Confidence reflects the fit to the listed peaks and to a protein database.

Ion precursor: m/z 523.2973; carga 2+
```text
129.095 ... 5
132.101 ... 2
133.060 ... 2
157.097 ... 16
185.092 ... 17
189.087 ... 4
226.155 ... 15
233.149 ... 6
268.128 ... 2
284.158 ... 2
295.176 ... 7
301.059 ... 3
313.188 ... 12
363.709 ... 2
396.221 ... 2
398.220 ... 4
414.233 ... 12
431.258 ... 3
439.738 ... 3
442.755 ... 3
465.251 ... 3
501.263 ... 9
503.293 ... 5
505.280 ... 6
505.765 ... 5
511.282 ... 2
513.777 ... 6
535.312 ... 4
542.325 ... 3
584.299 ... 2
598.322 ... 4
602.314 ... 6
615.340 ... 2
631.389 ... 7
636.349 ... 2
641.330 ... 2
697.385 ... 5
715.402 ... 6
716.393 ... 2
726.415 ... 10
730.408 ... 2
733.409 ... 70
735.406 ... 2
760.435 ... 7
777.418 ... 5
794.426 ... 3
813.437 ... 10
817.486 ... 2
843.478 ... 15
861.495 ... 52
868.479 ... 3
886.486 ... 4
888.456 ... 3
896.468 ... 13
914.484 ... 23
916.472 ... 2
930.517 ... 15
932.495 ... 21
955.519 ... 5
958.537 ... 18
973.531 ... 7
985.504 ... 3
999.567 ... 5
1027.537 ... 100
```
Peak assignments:
132.101: y1
157.097: a2
185.092: b2
189.087: int(TS)
226.155: int(PK)
233.149: y2
295.176: b3-18
313.188: b3
363.709: b7^2
398.220: b8-18^2
414.233: int(KPTS)
431.258: y8^2
501.263: int(PTSKS)
511.282: b5
535.312: y5
598.322: b6
602.314: int(PTSKST)
636.349: y6
715.402: y7-18
716.393: y7-17
726.415: b7
733.409: y7
813.437: b8
843.478: y8-18
861.495: y8
896.468: b9-18
914.484: b9
Possible peptides: {"SPKPTSKSTI": "near certain, 99%"}
Mods: none | Molecular formula: C45H80N12O16 | Calculated mass: 1044.5815 Da | Mass error: -1.4 ppm | Intensity explained: 55% | Bonds covered: 8 of 9 | Source protein: Signal-induced proliferation-associated 1-like protein 1 (SIPA1L1, O43166) | Position in protein: 1528-1537 | Organism: Homo sapiens
Apparently also in the isolation window: SPTEKQRSL (2+), giving y4 503.293, y5 631.389, y6 760.435, y8 958.537

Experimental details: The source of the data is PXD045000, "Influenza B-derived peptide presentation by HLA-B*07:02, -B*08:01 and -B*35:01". The material is from Homo sapiens. The sample: strain: C1R.B*07:02; material: B-lymphoblastoid cells; genotype: transfected with HLA-B*07:02; treatment: uninfected; extract: HLA class I peptides immunopurified with W6/32 antibody; fraction: pool 5. Enzyme field: none; sample not digested. Measurements were performed with Q Exactive as the instrument.